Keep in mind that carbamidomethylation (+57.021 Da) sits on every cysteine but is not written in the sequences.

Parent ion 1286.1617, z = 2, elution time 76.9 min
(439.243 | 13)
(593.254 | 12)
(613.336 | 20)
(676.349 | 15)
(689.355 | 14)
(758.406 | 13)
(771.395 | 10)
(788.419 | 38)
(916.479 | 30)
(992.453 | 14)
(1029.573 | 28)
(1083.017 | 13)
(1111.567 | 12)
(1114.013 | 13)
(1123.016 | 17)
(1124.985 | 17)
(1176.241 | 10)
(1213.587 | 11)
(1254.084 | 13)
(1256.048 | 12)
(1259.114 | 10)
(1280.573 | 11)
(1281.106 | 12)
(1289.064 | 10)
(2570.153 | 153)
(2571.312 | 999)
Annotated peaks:
613.336: y5
689.355: b6
788.419: b7 +V
916.479: b8 +Q
1029.573: b9 +I
1083.017: y20-NH3²⁺
771.395: b7-NH3
Top candidate: LLYQGNVQINDSNEILGSFGYVK (60%); else anything else (40%)
Precursor neutral mass: 2570.309 Da

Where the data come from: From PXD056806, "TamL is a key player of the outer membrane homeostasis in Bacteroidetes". Sample: Flavobacterium johnsoniae. Sample conditions: medium: CYE medium. Digestion protease: trypsin. Mass spectrometer used: timsTOF Pro.